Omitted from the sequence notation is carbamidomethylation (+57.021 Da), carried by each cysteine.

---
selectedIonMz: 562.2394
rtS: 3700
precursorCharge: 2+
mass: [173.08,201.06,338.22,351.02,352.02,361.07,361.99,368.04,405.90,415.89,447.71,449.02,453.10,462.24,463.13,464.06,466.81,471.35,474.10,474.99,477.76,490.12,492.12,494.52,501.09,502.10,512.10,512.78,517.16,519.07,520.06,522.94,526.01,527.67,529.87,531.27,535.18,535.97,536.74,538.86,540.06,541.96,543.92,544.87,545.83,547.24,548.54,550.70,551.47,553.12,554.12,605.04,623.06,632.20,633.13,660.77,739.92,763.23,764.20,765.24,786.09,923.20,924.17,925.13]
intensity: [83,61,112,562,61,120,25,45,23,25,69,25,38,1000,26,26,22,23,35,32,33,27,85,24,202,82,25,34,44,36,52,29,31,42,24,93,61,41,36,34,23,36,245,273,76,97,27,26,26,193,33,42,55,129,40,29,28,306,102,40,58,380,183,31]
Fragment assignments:
| m/z | ion |
|---|---|
| 462.24 | y6^2 |
| 923.20 | y6 |
| 763.23 | y5 |
| 501.09 | y3 |
| 553.12 | precursor-H2O^2 |
| 924.17 | y6 iso1 |
| 632.20 | y4 |
| 361.07 | b3 |
| 338.22 | y2 |
| 764.20 | y5 iso1 |
| 492.12 | b4 |
| 173.08 | a2 |
| 502.10 | y3 iso1 |
| 201.06 | b2 |
| 623.06 | b5 |
| 633.13 | y4 iso1 |
| 474.10 | b4-H2O |
| 361.99 | b3 iso1 |
Candidate: SLCMMYYR [secure, 99%]
Modified residues: only the fixed ones
Formula: C48H74N12O13S3
Monoisotopic mass: 1122.4660 Da
Explained intensity: 54%
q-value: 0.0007
Order taken from the database: S1-L2, Y7-R8

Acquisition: The biological source of the sample is Pieris rapae rapae. Protein digestion was performed with trypsin. The instrument in this experiment was Orbitrap Fusion Lumos; ions were fragmented by CID. Low-resolution MS/MS; allow 0.5 m/z on fragment masses.